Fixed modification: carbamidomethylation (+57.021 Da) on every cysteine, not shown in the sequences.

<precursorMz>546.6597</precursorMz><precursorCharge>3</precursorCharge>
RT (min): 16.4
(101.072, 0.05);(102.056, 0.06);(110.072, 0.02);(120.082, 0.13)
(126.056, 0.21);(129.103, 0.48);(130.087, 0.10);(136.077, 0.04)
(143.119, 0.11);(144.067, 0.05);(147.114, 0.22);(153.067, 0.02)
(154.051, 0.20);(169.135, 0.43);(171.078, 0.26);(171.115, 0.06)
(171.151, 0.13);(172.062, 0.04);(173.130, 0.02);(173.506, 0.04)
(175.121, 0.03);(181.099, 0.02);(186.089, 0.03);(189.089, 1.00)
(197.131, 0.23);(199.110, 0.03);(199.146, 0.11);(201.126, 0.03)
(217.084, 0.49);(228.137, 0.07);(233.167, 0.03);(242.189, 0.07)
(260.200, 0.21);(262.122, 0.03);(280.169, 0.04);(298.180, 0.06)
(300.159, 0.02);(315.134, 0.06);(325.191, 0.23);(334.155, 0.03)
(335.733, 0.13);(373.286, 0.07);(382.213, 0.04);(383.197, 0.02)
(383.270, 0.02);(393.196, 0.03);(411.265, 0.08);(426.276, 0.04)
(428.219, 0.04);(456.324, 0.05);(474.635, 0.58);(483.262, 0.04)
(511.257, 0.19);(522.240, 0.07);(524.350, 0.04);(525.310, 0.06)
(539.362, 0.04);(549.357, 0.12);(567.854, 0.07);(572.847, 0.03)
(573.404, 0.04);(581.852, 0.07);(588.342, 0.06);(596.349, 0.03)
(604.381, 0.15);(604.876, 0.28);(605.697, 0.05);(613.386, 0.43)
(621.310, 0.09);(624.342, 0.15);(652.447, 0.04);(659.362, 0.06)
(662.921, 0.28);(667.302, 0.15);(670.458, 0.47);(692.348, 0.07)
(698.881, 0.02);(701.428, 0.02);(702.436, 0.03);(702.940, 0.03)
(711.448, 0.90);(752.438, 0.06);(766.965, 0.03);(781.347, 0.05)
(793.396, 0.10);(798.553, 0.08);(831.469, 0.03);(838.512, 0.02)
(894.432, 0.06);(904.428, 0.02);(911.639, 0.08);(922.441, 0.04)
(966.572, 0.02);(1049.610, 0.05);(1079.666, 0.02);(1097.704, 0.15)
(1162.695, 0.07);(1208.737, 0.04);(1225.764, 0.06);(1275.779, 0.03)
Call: SEPVQGELKPTVILK
Conf.: high, 99%
Close rivals: nothing close
Mods: none | Chemical formula: C74H128N18O23 | Calculated mass: 1636.9400 Da | Precursor error: +10.5 ppm | Explained intensity: 74% | Cleavages seen: 11 of 14 | Species: Saccharomyces cerevisiae | Precursor neutral mass: 1636.957 Da
Identified fragments: 101.07 = immonium Q, 102.06 = immonium E, 129.10 = y1-H2O, 130.09 = y1-NH3, 147.11 = y1, 169.14 = internal-PV-CO, 171.12 = internal-PT-CO, 173.13 = internal-TV-CO, 181.10 = internal-PT-H2O, 186.09 = internal-QG, 189.09 = a2, 197.13 = internal-PV, 199.11 = internal-PT, 201.13 = internal-TV, 217.08 = b2, 228.14 = internal-VQ, 242.19 = y2-H2O, 260.20 = y2, 280.17 = internal-PTV-H2O, 298.18 = internal-PTV, 300.16 = internal-GEL, 315.13 = internal-QGE, 325.19 = internal-PVQ, 335.73 = y6++, 373.29 = y3, 382.21 = internal-PVQG, 411.27 = internal-PTVI, 426.28 = internal-KPTV, 428.22 = internal-QGEL, 456.32 = y8++, 474.64 = y13+++, 511.26 = internal-PVQGE, 524.35 = internal-PTVIL, 549.36 = y10++, 573.40 = y5, 604.38 = y11-H2O++, 604.88 = y11-NH3++, 613.39 = y11++, 624.34 = b12-H2O++, 652.45 = y6-H2O, 662.92 = y12++, 670.46 = y6, 702.44 = y13-H2O++, 702.94 = y13-NH3++, 711.45 = y13++, 766.97 = y14-H2O++, 798.55 = y7, 911.64 = y8, 1097.70 = y10, 1208.74 = y11-NH3, 1225.76 = y11

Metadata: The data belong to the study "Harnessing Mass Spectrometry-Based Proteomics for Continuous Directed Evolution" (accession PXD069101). Derived from Saccharomyces cerevisiae. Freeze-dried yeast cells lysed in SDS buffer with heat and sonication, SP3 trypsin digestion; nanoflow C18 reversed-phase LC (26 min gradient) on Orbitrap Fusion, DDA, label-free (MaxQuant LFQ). Sample conditions: method: nano C18 LC, Orbitrap Fusion DDA, label-free. Proteolysis: trypsin. Fragmentation used: HCD.